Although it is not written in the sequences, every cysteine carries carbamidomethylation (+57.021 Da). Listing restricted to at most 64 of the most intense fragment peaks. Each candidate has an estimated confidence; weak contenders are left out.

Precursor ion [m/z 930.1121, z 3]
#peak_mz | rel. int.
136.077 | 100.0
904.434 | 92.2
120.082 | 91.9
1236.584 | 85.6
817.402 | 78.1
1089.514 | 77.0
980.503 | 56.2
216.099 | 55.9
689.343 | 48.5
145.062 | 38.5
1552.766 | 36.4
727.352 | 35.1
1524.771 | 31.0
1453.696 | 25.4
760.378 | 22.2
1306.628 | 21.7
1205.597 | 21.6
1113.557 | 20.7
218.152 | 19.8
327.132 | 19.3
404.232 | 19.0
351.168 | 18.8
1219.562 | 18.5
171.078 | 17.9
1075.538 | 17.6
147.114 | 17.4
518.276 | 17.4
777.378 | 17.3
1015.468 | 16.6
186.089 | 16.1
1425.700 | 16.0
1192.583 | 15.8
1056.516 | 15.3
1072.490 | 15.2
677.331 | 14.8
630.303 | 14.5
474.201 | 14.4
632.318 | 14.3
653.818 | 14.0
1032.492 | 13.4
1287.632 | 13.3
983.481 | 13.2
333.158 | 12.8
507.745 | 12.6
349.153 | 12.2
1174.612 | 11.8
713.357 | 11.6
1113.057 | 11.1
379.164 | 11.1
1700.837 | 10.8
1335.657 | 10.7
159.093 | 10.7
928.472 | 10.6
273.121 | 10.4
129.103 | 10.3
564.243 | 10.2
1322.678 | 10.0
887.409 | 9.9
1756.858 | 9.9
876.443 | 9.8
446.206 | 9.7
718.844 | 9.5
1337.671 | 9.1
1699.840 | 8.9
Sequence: SGAYGQLFRPDNFVFGQSGAGNNWAK, near certain
Mods: none | Molecular formula: C126H178N36O37 | Theoretical neutral mass: 2787.3154 Da | Precursor error: -0.3 ppm | Share of listed intensity explained: 89% | Bond coverage: 21 of 25 | Observed mass: 2787.314 Da | Order not shown by the fragments: S1-G2, G5-Q6, F8-R9, P10-D11
Peak labels:
| m/z | ion |
|---|---|
| 120.08 | F immonium |
| 129.10 | y1-H2O |
| 136.08 | Y immonium |
| 145.06 | b2 |
| 147.11 | y1 |
| 159.09 | W immonium |
| 186.09 | int GQ |
| 216.10 | b3 |
| 218.15 | y2 |
| 273.12 | int GQS |
| 327.13 | int PDN |
| 333.16 | int FGQ |
| 349.15 | int YGQ |
| 351.17 | a4 |
| 379.16 | b4 |
| 404.23 | y3 |
| 474.20 | int PDNF |
| 507.75 | y10-H2O^2+ |
| 518.28 | y4 |
| 564.24 | b6 |
| 632.32 | y5 |
| 653.82 | b12^2+ |
| 677.33 | b7 |
| 689.34 | y6 |
| 718.84 | b13-NH3^2+ |
| 727.35 | b13^2+ |
| 760.38 | y7 |
| 817.40 | y8 |
| 887.41 | y9-NH3 |
| 904.43 | y9 |
| 980.50 | b9 |
| 1015.47 | y10-NH3 |
| 1032.49 | y10 |
| 1056.52 | y19^2+ |
| 1072.49 | y11-NH3 |
| 1089.51 | y11 |
| 1113.06 | y20^2+ |
| 1113.56 | y20^2+ M+1 |
| 1192.58 | b11 |
| 1205.60 | y22^2+ |
| 1219.56 | y12-NH3 |
| 1236.58 | y12 |
| 1306.63 | b12 |
| 1335.66 | y13 |
| 1425.70 | a13 |
| 1453.70 | b13 |
| 1524.77 | a14 |
| 1552.77 | b14 |
| 1699.84 | b15 |
| 1700.84 | b15 M+1 |
| 1756.86 | b16 |

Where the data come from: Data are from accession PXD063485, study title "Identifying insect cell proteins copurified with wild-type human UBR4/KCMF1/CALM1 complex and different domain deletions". The sample comes from Trichoplusia ni. Recorded for this sample: strain: High Five cells; material: purified recombinant human UBR4/KCMF1/CALM1 complex with copurified insect proteins; extract: HisTrap affinity and size-exclusion purification. Enzyme: trypsin. MS/MS on Orbitrap Exploris 480, fragmentation by HCD.